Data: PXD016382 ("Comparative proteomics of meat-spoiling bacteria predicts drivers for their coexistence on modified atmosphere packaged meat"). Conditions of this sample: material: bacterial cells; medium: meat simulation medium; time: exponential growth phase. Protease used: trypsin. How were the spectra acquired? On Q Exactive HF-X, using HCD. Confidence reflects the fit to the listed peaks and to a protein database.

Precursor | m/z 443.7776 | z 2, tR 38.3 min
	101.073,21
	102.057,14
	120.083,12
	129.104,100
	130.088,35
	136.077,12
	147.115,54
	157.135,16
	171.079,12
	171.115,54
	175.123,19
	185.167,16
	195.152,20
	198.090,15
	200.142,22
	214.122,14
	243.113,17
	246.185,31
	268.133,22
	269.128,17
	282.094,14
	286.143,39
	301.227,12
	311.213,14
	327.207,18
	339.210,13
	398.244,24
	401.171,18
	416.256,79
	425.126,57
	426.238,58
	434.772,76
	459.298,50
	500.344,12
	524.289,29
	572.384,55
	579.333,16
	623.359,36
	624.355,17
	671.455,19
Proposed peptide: QSVINVVK [high, 99%]
Mods: none; Elemental formula: C39H71N11O12; Backbone bonds with an ion: 5 of 7; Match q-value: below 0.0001; Observed mass: 885.541 Da; Residues whose order the peaks leave open: Q1-S2, N5-V6
Labelled peaks: 147.115 = y1; 246.185 = y2; 459.298 = y4; 572.384 = y5; 671.455 = y6; 129.104 = y1-H2O; 130.088 = y1-NH3; 198.090 = b2-H2O; 524.289 = b5-H2O; 623.359 = b6-H2O; 101.073 = a1; 434.772 = p-H2O^2; 327.207 = VIN internal